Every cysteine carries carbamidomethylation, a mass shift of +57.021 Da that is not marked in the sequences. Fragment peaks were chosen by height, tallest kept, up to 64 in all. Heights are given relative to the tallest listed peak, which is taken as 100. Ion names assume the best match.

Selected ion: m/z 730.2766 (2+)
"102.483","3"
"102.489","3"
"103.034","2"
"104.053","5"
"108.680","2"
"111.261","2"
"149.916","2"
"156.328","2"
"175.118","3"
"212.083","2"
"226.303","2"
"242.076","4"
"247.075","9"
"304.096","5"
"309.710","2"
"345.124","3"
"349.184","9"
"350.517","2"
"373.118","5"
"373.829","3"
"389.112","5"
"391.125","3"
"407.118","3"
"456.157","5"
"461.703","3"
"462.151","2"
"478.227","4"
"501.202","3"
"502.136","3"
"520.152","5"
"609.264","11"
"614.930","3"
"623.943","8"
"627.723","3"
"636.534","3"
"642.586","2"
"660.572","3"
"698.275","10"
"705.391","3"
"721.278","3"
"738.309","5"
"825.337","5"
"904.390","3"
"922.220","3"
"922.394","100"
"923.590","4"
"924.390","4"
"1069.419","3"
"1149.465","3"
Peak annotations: 104.053 imm. M, 175.118 y1, 247.075 b2, 304.096 b3, 349.184 y3, 373.118 b4-H2O, 391.125 b4, 461.703 y8²⁺, 478.227 y4, 520.152 b5-H2O, 609.264 y5, 698.275 precursor-CH4SO²⁺, 721.278 precursor-H2O²⁺, 738.309 y6, 825.337 y7, 904.390 y8-H2O, 922.394 y8, 1069.419 y9
Call: MDGSM(+15.99)PSEMESSR (prob. 0.99)
Modified residues: oxidation on M5; Precursor neutral mass: 1458.539 Da; Order taken from the database: M1-D2

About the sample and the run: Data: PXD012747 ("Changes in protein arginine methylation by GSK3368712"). Organism(s): Homo sapiens. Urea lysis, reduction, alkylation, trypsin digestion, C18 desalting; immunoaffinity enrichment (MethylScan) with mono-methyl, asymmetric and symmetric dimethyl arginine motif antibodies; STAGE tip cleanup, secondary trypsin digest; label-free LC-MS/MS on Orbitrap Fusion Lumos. The digesting enzyme was trypsin. How were the ions fragmented? By HCD.